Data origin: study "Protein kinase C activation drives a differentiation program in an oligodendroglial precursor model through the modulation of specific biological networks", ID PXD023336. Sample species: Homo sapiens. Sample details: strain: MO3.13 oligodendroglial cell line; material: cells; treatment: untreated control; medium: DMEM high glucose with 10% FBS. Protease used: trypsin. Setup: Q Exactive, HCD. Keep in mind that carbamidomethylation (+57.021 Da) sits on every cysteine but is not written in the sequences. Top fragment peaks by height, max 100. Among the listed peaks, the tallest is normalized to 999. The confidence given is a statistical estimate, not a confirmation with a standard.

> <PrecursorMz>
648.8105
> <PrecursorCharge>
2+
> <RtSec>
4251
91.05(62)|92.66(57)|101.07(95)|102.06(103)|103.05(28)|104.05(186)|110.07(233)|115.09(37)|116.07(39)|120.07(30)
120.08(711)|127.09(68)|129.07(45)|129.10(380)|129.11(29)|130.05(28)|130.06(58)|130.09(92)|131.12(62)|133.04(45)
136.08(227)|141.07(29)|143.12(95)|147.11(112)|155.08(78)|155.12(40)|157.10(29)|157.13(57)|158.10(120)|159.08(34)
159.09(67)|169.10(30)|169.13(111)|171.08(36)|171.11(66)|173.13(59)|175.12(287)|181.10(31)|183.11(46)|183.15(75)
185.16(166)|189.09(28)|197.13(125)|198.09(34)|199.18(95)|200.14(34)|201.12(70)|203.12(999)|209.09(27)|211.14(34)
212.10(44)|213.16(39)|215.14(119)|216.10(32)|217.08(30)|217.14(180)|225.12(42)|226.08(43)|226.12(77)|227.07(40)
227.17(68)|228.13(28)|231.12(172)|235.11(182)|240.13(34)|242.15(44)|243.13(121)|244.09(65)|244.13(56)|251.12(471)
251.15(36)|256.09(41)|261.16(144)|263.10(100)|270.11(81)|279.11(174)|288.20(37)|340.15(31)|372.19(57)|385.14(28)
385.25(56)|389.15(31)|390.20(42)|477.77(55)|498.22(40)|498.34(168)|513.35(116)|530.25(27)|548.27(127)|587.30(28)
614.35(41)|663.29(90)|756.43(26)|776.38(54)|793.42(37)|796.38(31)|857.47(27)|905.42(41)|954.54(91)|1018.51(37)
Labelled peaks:
- y1, 147.11
- y2, 261.16
- y3, 390.20
- y5, 548.27
- y6, 663.29
- y7, 776.38
- y8, 905.42
- y9, 1018.51
- b2, 279.11
- y1-H2O, 129.10
- y1-NH3, 130.09
- y2-NH3, 244.13
- y3-H2O, 372.19
- y5-H2O, 530.25
- a2, 251.12
- E immonium, 102.06
- M immonium, 104.05
- F immonium, 120.08
Shortlist:
1) FMIELDGTENK - 99%
Elemental formula: C56H89N13O20S
Error: -0.2 ppm
Intensity explained: 31%
Backbone bonds with an ion: 8 of 10
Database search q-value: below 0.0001
Protein match: Beta-enolase (ENO3, P13929)
Location: 93-103
Stretches of unproven order: F1-M2, G7-T8